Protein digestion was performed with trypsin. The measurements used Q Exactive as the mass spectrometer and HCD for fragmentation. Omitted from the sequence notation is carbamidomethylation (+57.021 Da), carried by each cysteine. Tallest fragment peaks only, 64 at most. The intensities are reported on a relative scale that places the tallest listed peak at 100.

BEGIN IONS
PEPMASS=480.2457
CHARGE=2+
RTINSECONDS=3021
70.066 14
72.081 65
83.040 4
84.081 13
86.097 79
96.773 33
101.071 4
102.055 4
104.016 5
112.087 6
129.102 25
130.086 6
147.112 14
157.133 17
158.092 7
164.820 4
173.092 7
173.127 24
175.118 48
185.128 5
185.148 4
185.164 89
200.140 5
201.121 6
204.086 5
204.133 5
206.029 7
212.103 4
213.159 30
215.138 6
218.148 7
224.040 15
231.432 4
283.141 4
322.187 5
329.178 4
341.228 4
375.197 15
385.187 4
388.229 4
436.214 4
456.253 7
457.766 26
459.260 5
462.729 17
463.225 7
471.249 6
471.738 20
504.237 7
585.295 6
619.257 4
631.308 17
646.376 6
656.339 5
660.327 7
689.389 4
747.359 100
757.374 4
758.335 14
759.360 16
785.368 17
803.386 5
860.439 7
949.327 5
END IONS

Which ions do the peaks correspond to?
175.12 y1
375.20 y3
504.24 y4
619.26 y5
185.13 b2
341.23 b3
456.25 b4
585.30 b5
656.34 b6
785.37 b7
158.09 y1-NH3
758.34 y6-NH3
436.21 y7-NH3(2+)
157.13 a2
757.37 a7
471.25 parent-H2O(2+)
471.74 parent-NH3(2+)
86.10 imm L/I
102.06 imm E
112.09 imm R-NH3

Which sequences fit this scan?
ALRDEAER, probability 99%

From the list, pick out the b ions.
b2, b3, b4, b5, b6 and b7.